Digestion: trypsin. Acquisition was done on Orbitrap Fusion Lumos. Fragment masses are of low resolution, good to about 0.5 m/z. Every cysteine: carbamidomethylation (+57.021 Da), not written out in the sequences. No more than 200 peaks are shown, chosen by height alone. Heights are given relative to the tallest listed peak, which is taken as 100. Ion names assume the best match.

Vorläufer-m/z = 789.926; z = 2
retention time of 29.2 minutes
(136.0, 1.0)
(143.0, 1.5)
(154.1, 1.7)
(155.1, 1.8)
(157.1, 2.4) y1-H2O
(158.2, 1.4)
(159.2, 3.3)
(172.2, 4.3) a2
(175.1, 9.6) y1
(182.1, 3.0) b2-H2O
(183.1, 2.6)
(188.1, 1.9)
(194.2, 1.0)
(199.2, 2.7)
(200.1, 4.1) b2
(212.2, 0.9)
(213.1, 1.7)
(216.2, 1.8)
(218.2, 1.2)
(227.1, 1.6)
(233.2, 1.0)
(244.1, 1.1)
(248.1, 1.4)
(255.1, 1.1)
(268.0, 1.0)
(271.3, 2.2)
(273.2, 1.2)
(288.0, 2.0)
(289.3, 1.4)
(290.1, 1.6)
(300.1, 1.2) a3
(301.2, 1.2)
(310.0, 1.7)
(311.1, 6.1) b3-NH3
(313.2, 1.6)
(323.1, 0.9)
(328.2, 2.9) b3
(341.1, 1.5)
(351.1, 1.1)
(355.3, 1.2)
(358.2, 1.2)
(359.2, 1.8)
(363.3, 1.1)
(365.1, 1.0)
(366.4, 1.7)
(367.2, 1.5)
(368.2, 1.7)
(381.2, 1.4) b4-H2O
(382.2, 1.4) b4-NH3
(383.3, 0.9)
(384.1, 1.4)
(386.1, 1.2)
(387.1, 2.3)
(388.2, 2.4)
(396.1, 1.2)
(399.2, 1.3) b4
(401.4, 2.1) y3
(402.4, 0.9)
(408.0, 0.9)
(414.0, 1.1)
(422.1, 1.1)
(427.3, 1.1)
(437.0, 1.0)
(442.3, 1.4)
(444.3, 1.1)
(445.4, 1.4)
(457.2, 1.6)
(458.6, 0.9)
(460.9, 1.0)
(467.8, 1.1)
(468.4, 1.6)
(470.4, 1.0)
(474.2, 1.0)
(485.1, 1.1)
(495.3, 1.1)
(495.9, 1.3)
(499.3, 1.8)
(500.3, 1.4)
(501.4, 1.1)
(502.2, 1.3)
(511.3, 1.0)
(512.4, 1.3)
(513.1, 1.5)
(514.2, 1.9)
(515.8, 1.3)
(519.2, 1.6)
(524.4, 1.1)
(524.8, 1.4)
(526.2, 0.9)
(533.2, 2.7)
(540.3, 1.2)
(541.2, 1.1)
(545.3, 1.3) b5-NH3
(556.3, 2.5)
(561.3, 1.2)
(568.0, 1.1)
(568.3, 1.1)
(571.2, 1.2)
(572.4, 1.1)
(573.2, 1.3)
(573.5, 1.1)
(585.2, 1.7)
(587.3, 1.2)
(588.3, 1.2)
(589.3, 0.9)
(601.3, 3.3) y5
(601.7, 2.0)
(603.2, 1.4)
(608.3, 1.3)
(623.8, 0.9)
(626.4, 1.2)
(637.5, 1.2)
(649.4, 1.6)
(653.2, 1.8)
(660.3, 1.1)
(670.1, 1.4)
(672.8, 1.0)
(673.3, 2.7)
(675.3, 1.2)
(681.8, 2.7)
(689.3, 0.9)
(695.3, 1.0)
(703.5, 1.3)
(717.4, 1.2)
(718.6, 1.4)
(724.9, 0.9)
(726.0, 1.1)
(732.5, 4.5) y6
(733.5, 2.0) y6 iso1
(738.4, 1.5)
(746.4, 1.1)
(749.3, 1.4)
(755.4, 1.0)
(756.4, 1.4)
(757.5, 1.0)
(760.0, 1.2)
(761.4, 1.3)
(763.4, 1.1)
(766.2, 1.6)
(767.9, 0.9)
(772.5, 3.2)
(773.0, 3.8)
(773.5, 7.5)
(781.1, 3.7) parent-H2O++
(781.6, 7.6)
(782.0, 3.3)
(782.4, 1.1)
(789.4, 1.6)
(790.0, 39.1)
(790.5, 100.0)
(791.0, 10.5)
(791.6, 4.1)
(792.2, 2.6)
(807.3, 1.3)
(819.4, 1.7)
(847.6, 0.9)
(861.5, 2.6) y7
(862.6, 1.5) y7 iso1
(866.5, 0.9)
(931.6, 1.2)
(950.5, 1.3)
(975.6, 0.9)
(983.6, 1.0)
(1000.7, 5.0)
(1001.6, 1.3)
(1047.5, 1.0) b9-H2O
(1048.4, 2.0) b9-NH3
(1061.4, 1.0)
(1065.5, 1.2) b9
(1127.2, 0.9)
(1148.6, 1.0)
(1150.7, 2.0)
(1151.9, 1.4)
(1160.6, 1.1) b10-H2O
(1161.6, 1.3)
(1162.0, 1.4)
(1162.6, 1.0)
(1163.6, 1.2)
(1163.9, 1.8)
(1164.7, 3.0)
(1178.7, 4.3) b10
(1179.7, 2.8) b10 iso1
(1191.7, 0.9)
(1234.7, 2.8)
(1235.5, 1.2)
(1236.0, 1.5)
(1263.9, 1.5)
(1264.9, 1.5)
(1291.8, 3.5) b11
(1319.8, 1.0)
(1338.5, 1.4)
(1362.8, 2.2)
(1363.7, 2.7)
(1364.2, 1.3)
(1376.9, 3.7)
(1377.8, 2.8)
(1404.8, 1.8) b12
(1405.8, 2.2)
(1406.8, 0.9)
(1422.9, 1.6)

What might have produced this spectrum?
QAQAYREMSLLLR (very strong, 99%)

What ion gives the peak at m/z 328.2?
m/z 328.2, ion b3, the first 3 residues (QAQ), charge 1+.

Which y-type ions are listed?
y1, y3, y5, y6 and y7.